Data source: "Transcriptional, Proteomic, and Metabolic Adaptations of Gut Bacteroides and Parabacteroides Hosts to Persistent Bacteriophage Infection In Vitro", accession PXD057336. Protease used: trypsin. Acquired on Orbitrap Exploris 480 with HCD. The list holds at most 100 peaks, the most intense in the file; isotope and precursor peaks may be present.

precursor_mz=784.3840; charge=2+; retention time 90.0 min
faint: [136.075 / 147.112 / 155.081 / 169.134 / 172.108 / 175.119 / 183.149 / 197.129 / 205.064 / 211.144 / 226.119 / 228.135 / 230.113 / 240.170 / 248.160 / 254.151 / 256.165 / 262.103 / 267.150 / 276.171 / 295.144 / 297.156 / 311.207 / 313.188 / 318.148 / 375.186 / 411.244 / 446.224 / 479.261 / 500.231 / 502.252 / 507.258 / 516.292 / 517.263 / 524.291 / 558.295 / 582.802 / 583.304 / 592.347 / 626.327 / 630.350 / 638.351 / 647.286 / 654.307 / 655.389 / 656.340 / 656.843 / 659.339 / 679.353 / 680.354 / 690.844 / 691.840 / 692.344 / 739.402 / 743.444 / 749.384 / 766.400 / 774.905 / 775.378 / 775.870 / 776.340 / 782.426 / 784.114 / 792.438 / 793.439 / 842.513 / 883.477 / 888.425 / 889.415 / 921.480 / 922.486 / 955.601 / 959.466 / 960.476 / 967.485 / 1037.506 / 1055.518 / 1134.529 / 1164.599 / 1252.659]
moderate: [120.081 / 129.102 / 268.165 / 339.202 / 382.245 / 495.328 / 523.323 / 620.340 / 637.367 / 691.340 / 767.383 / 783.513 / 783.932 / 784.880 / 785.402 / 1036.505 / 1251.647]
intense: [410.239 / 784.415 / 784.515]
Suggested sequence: C[Pyro-carbamidomethyl]IFKDELYNNIR
Posterior probability: 75%
Next best: n/a
Peak annotations: 175.12 is y(1), 516.29 is y(4), 679.35 is y(5), 792.44 is y(6), 921.48 is y(7), 1036.51 is y(8), 1164.60 is y(9), 582.80 is y(9)++, 656.34 is y(10)++, 647.29 is b(5), 889.42 is b(7), 775.38 is prec-H2O++, 775.87 is prec-NH3++, 120.08 is immonium F, 136.08 is immonium Y, 583.30 is y(9)++ iso1, 656.84 is y(10)++ iso1, 680.35 is y(5) iso1, 793.44 is y(6) iso1, 922.49 is y(7) iso1, 1037.51 is y(8) iso1